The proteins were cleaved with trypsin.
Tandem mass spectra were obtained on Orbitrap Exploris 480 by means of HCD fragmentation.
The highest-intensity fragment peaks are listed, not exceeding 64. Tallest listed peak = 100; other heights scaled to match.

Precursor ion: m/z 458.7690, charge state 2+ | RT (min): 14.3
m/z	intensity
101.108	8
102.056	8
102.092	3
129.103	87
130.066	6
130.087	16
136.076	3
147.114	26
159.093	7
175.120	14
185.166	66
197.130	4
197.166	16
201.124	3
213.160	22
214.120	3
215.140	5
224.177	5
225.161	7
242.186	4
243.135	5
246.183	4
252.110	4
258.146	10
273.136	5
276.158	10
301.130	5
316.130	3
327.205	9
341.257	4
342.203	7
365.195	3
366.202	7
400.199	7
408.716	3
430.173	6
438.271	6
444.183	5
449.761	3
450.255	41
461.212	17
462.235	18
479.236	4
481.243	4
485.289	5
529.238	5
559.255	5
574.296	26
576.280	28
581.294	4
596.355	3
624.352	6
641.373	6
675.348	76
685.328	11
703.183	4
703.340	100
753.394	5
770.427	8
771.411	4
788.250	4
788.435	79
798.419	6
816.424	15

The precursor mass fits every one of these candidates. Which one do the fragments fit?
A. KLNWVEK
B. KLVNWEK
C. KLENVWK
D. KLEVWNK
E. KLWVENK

B

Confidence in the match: confident
Explained peaks:
101.108 a1
102.056 imm E
129.103 y1-H2O
130.087 y1-NH3
147.114 y1
159.093 imm W
214.120 int VN
224.177 b2-H2O
225.161 b2-NH3
242.186 b2
258.146 y2-H2O
273.136 int NW-CO
276.158 y2
301.130 int NW
316.130 int WE
327.205 int LVN
341.257 b3
400.199 int VNW
430.173 int NWE
438.271 b4-NH3
449.761 precursor-H2O++
450.255 precursor-NH3++
462.235 y3
559.255 y4-NH3
576.280 y4
624.352 b5-NH3
641.373 b5
675.348 y5
753.394 b6-NH3
770.427 b6
771.411 y6-NH3
788.435 y6
Likely interfering peptide: VIEINGDR, charge 2, m/z 458.25; its peaks: y1 175.120, b2 213.160, b3 342.203, y4 461.212, y5 574.296, y6 703.340, y7 816.424